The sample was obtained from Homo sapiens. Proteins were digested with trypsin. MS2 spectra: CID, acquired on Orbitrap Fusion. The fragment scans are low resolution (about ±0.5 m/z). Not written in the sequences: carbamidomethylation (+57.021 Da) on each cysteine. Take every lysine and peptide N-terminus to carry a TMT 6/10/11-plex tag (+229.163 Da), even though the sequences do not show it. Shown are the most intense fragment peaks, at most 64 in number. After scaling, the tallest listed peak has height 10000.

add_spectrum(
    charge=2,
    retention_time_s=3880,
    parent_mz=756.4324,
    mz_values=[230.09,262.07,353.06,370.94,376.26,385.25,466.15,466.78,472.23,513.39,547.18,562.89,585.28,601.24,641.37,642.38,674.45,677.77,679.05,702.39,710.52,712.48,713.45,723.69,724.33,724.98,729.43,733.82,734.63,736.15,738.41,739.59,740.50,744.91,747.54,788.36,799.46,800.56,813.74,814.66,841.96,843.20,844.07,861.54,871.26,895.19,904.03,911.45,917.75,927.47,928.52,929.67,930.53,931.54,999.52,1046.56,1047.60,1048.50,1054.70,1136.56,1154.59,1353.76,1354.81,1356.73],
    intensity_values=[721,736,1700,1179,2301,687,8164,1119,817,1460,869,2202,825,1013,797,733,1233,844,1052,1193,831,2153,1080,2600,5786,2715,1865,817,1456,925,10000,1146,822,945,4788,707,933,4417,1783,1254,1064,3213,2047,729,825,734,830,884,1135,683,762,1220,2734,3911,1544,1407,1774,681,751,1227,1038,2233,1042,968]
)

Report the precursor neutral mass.
M = (m/z − 1.00728) × 2 = 1510.850 Da.

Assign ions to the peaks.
[(376.26, "y1"), (513.39, "y2"), (641.37, "y3"), (712.48, "y4"), (911.45, "y6"), (585.28, "y8^2+"), (472.23, "b2"), (601.24, "b3"), (729.43, "b4"), (800.56, "b5"), (999.52, "b7"), (1136.56, "b8"), (747.54, "precursor-18^2+"), (713.45, "y4 iso1")]

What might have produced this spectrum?
LEEQAAQHK (prob. 0.99)

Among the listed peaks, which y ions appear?
y1, y2, y3, y4, y6 and y8.

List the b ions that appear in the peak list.
b2, b3, b4, b5, b7 and b8.

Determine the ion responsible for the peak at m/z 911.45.
Peak at m/z 911.45, assigned y6: the last 6 residues (QAAQHK), charge 1+.

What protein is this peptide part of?
Plectin (PLEC, Q15149), residues 2017 to 2025.